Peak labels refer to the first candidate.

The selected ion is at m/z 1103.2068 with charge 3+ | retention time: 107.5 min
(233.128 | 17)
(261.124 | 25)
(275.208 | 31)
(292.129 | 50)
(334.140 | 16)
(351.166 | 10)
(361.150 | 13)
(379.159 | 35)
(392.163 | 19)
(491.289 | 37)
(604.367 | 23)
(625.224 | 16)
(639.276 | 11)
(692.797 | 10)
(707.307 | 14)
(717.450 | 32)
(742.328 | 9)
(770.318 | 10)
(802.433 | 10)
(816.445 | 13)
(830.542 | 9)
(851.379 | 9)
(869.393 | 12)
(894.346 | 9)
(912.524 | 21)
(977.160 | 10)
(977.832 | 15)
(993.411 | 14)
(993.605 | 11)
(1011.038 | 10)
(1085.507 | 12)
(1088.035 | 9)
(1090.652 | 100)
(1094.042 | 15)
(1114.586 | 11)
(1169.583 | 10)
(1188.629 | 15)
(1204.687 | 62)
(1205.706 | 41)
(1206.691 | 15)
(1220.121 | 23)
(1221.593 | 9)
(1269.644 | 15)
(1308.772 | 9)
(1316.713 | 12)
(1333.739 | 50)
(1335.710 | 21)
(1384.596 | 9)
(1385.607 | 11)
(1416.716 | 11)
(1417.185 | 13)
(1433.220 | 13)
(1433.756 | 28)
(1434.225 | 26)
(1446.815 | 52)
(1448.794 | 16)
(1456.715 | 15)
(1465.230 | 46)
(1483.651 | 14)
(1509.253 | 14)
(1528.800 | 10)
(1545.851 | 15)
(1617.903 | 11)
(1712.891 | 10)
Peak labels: 275.21 y2, 491.29 y4, 604.37 y5, 717.45 y6, 830.54 y7, 993.61 y8, 1090.65 y9, 1204.69 y10, 1333.74 y11, 1446.82 y12, 1011.04 y17 2+, 1169.58 y20 2+, 1220.12 y21 2+, 1269.64 y22 2+, 1416.72 y24 2+, 1465.23 y25 2+, 292.13 b3, 379.16 b4, 639.28 b6, 770.32 b7, 869.39 b8, 1316.71 y11-NH3, 1456.72 y25-NH3 2+, 361.15 b4-H2O, 851.38 b8-H2O, 351.17 a4, 742.33 a7, 233.13 int PY-CO, 261.12 int PY, 392.16 int PYM, 707.31 int PYMVTD
Putative peptide: GYASPYMVTDSDKM(ox)EAVLENPYILITDKK
Confidence: near certain
Chemical formula: C147H231N33O49S2
Calculated monoisotopic mass: 3306.6040 Da
Precursor error: -1.6 ppm
Matched intensity: 62%
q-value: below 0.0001
Protein: Chaperonin GroEL (groEL, A0ABM5LTA9)
Protein positions: 196-224
Taxon: Bacillus atrophaeus
Order not fixed by the main ion series: G1-A3, D10-D12, K13-V17, T26-D27

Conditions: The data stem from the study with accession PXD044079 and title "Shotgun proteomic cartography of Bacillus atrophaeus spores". Organism of origin: Bacillus atrophaeus ATCC 9372. Experimental condition: strain: ATCC 9372; material: spores; extract: SDS-PAGE single band, trypsin digest. The digest was prepared with trypsin. The measurements were made on Q Exactive HF.